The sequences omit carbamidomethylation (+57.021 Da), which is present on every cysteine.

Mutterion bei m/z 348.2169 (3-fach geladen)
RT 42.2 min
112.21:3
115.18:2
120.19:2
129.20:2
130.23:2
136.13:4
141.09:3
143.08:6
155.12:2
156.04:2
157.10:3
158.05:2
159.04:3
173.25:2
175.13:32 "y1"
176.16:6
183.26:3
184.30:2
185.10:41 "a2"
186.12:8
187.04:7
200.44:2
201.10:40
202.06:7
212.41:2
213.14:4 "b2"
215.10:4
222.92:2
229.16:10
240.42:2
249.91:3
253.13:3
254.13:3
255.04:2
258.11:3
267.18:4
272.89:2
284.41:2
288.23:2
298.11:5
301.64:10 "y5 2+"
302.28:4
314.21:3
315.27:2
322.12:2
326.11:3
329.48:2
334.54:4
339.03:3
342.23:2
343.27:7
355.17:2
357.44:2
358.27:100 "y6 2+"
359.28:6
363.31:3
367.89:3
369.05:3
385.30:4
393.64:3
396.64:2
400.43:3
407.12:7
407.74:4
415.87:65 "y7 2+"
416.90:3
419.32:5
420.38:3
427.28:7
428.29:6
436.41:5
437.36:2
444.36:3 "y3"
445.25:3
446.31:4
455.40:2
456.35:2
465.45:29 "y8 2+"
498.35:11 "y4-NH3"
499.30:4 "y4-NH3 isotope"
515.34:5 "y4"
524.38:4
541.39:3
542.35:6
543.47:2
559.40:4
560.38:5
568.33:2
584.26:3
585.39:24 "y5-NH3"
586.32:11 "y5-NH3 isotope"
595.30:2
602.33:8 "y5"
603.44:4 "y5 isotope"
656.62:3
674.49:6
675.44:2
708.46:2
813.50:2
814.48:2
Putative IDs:
#1 LVDLSAIRR 99%
Modified residues: none
Calculated monoisotopic mass: 1041.6295 Da
Precursor mass error: -0.6 ppm
Share of listed intensity explained: 52%
Cleavages seen: 7 of 8
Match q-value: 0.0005
Neutral mass: 1041.629 Da
Order not fixed by the main ion series: I7-R8

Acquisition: Species: Methylorubrum extorquens PA1. Recorded for this sample: strain: PA1; material: bacterial cells; setting: in planta (Arabidopsis thaliana phyllosphere). For digestion, trypsin was used. The mass spectrometer used was Orbitrap Fusion, with HCD as the fragmentation method. Low-resolution MS/MS; allow 0.5 m/z on fragment masses.